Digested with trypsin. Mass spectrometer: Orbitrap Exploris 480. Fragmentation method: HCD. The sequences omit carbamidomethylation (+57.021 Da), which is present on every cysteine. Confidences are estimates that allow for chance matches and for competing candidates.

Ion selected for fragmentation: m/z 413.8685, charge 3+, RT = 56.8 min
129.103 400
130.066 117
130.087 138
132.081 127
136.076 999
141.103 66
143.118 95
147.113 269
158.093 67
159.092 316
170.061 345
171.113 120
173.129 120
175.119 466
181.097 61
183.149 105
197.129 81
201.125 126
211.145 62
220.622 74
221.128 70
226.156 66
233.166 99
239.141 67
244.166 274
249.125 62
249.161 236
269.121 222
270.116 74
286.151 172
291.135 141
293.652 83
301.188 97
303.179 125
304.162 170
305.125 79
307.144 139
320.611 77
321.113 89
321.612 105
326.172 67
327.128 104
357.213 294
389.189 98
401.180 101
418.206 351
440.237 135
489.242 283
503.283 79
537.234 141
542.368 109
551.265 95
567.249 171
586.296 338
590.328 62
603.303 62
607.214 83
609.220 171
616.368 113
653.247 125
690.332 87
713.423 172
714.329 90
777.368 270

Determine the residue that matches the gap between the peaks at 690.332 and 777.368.
The spacing of 87.036 matches serine (S), whose residue mass is 87.032.

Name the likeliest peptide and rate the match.
WYLSSYHAGR (0.99)

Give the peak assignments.
- 136.076: immonium Y
- 158.093: y1-NH3
- 159.092: immonium W
- 175.119: y1
- 220.622: y4++
- 286.151: y3-NH3
- 303.179: y3
- 389.189: y7++
- 440.237: y4
- 603.303: y5
- 690.332: y6
- 777.368: y7

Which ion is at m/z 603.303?
For m/z 603.303, the assignment is y5: the last 5 residues (YHAGR), charge 1+.

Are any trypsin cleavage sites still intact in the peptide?
The peptide contains none.